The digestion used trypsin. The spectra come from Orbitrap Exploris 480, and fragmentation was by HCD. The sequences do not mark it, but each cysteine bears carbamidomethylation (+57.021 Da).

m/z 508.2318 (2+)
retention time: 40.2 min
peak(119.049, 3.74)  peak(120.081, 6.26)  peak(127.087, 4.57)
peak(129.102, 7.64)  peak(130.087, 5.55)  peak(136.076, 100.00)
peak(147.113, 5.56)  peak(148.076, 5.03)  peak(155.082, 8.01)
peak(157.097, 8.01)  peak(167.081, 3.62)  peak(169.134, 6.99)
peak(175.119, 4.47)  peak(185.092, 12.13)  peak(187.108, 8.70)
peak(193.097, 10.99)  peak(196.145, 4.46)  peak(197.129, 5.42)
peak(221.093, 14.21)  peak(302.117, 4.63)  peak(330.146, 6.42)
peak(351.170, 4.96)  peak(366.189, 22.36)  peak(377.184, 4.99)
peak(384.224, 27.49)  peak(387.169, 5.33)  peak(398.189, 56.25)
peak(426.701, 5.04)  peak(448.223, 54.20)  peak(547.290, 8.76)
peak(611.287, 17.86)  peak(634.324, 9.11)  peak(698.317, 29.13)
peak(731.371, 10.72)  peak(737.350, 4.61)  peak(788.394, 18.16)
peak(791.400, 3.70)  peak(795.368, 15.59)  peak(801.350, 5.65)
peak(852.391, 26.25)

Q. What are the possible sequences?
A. YGPSYPGM[Oxidation]K
Assignment confidence: secure

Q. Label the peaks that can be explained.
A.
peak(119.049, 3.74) [?]  peak(120.081, 6.26) [?]  peak(127.087, 4.57) [GP-CO internal]
peak(129.102, 7.64) [y(1)-H2O]  peak(130.087, 5.55) [y(1)-NH3]  peak(136.076, 100.00) [immonium Y]
peak(147.113, 5.56) [y(1)]  peak(148.076, 5.03) [?]  peak(155.082, 8.01) [GP internal]
peak(157.097, 8.01) [PS-CO internal]  peak(167.081, 3.62) [PS-H2O internal]  peak(169.134, 6.99) [?]
peak(175.119, 4.47) [?]  peak(185.092, 12.13) [PS internal]  peak(187.108, 8.70) [?]
peak(193.097, 10.99) [a(2)]  peak(196.145, 4.46) [?]  peak(197.129, 5.42) [?]
peak(221.093, 14.21) [b(2)]  peak(302.117, 4.63) [PGM[Oxidation] internal]  peak(330.146, 6.42) [?]
peak(351.170, 4.96) [y(3)]  peak(366.189, 22.36) [y(7)-CH4SO 2+]  peak(377.184, 4.99) [?]
peak(384.224, 27.49) [y(4)-CH4SO]  peak(387.169, 5.33) [b(4)-H2O]  peak(398.189, 56.25) [y(7) 2+]
peak(426.701, 5.04) [y(8) 2+]  peak(448.223, 54.20) [y(4)]  peak(547.290, 8.76) [y(5)-CH4SO]
peak(611.287, 17.86) [y(5)]  peak(634.324, 9.11) [y(6)-CH4SO]  peak(698.317, 29.13) [y(6)]
peak(731.371, 10.72) [y(7)-CH4SO]  peak(737.350, 4.61) [?]  peak(788.394, 18.16) [y(8)-CH4SO]
peak(791.400, 3.70) [?]  peak(795.368, 15.59) [y(7)]  peak(801.350, 5.65) [?]
peak(852.391, 26.25) [y(8)]

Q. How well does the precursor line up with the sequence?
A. The calculated m/z equals 508.2313; accordingly, the error equals +1.0 ppm.

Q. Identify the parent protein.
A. Uncharacterized protein (RvY_14811-1, A0A1D1VWA5, Ramazzottius varieornatus), residues 26 to 34.